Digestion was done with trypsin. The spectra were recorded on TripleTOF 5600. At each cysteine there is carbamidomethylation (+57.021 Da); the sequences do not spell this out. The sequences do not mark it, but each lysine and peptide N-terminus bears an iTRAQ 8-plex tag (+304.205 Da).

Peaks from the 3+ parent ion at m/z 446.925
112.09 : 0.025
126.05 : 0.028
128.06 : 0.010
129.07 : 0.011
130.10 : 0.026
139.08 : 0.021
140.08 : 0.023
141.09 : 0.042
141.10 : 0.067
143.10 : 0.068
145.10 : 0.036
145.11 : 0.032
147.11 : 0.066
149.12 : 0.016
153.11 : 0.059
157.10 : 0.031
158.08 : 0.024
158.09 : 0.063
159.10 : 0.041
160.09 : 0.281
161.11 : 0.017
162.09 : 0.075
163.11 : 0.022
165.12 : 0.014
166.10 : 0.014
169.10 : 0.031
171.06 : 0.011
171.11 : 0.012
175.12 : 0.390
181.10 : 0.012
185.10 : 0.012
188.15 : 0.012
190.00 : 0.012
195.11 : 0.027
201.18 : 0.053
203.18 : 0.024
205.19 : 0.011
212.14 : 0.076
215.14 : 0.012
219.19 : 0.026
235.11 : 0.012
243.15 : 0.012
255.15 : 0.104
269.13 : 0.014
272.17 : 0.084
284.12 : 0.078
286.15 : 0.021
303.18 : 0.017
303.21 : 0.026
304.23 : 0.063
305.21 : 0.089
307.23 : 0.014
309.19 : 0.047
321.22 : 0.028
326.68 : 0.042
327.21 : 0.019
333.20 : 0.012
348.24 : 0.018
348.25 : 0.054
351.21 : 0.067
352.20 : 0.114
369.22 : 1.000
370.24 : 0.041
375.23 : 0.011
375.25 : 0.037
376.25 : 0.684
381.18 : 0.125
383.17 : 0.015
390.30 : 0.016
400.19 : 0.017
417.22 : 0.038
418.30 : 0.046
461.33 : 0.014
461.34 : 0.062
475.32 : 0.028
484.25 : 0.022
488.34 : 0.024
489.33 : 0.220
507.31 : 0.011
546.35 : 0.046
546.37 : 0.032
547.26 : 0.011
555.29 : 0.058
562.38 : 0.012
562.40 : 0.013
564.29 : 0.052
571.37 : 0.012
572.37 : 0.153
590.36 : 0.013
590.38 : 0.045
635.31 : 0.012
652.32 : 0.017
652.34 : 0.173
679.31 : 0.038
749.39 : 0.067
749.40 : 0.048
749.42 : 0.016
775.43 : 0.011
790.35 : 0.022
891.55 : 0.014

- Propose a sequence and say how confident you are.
  ALTPPADPPR (0.99)

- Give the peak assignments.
  369.22,y3
376.25,b1
175.12,y1
489.33,b2
652.34,y6
572.37,b3-H2O
381.18,int. PPAD
352.20,y3-NH3
255.15,y2-NH3
272.17,y2
284.12,int. PAD
351.21,y3-H2O
749.39,y7
158.09,y1-NH3
461.34,a2
555.29,y5
348.25,a1
590.38,b3
326.68,y6²⁺
417.22,y8-NH3²⁺
169.10,int. PA
484.25,y4
562.38,a3
215.14,int. LT
635.31,y6-NH3

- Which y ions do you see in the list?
  y1, y2, y3, y4, y5, y6 and y7.

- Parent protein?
  PDZ and LIM domain protein 7 (Pdlim7, Q3TJD7), residues 94 to 103.

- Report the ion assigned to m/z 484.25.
  The peak at m/z 484.25 is assigned to y4, which represents the last 4 residues (DPPR), charge 1+.